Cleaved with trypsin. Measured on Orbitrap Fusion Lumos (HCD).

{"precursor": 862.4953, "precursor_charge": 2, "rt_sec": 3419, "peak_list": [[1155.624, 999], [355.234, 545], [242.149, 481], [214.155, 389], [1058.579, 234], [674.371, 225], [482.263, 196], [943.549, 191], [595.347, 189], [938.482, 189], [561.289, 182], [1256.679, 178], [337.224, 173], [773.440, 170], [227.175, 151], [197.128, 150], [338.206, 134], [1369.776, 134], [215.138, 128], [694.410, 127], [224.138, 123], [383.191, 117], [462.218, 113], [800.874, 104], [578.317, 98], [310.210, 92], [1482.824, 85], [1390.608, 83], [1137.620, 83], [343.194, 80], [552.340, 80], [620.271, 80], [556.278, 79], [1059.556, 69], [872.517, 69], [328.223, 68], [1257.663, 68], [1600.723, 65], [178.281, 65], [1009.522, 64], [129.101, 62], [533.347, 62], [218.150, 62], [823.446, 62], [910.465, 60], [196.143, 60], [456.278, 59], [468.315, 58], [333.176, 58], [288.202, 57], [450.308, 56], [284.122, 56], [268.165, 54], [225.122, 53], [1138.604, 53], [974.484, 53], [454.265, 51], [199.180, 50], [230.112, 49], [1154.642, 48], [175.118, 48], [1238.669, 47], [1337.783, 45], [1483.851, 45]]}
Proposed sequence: QLLLTPN[Deamidated]AVVIVEDAK [secure, 99%]
Mods: deamidation on N7; Theoretical neutral mass: 1722.9768 Da; Intensity explained: 78%; Backbone bonds with an ion: 13 of 15; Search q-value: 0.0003; Order taken from the database: Q1-L2, A15-K16
Explained peaks: 1155.624 [y11], 355.234 [b3], 242.149 [b2], 214.155 [a2], 1058.579 [y10], 674.371 [y6], 482.263 [int PN[Deamidated]AVV], 943.549 [y9], 595.347 [int PN[Deamidated]AVVI], 561.289 [y5], 1256.679 [y12], 337.224 [b3-H2O], 773.440 [y7], 227.175 [int LL], 197.128 [int LT-H2O], 338.206 [b3-NH3], 1369.776 [y13], 215.138 [int LT], 224.138 [b2-H2O], 383.191 [int PN[Deamidated]AV], 462.218 [y4], 578.317 [y11^2+], 310.210 [int LLT-H2O], 1482.824 [y14], 1137.620 [y11-H2O], 552.340 [b5-NH3], 872.517 [y8], 328.223 [int LLT], 129.101 [y1-H2O], 218.150 [y2], 468.315 [b4], 333.176 [y3], 450.308 [b4-H2O], 284.122 [int PN[Deamidated]A], 225.122 [b2-NH3], 1138.604 [y11-NH3], 199.180 [int LL-CO], 1238.669 [y12-H2O]